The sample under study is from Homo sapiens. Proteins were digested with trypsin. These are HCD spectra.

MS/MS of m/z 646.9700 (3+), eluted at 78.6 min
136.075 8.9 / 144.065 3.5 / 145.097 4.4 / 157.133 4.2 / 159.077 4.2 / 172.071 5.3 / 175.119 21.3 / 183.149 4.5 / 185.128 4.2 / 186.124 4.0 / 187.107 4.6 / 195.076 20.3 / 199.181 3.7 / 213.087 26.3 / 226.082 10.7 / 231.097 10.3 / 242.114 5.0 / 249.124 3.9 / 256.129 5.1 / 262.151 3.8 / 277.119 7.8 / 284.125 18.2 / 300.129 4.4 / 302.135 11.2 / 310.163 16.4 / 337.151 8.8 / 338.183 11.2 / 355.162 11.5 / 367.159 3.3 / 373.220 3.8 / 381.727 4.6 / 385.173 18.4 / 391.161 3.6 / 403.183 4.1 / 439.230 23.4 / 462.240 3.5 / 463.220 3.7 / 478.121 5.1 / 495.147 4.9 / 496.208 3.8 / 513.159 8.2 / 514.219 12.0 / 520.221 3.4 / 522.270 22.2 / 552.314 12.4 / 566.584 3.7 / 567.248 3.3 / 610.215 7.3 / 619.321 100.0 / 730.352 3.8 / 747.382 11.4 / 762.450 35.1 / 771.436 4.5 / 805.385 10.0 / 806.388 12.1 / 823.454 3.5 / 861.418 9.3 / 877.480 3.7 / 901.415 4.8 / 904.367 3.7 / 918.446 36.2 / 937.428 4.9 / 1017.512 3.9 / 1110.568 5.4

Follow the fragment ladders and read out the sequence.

Neutral mass 1937.888 Da (precursor m/z 646.9700, 3+).

y ladder, read from the C-terminal end, beginning with water plus a proton (19.018):
y1 175.119: +156.101 = R
y2 262.151: +87.032 = S
y4 522.270: +260.119 = a gap consistent with L/I + M(+15.99), or P + Y
y5 619.321: +97.051 = P
y6 747.382: +128.061 = Q
y7 861.418: +114.036 = N
y8 918.446: +57.028 = G
y9 1017.512: +99.066 = V
The gap from the last y ion to the whole peptide (MH+) is 921.38, which corresponds to a gap, not read here

b ladder as read from the N-terminus, with a proton (1.007) as the base:
b1 144.065: +143.058 = T with the terminal +42.01
b2 231.097: +87.032 = S
b3 302.135: +71.038 = A
b4 403.183: +101.048 = T

From b 403.183, y 1017.512 and the neutral mass: 519.21 = a gap, not read here

Partial sequence: (ac)-TSAT[gap 519.21]VGNQP[gap 260.119]SR.

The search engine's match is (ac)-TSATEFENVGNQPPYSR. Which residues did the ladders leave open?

The gap of 519.21 is EFEN, calculated 519.197.
The gap of 260.119 is PY, calculated 260.116.
The peptide's calculated mass is 1937.876 Da.

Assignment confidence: 0.99
Marked peaks: immonium Y = 136.075; b1 = 144.065; int(SA) = 159.077; int(GN) = 172.071; y1 = 175.119; b2-18 = 213.087; b2 = 231.097; int(EF-28) = 249.124; y2 = 262.151; int(EF) = 277.119; b3-18 = 284.125; int(GNQ) = 300.129; b3 = 302.135; y5^2 = 310.163; b4-18 = 385.173; int(FEN) = 391.161; b4 = 403.183; b5-18 = 514.219; y4 = 522.270; y5 = 619.321; y6-17 = 730.352; y6 = 747.382; y7 = 861.418; y8-17 = 901.415; b8-18 = 904.367; y8 = 918.446; y9 = 1017.512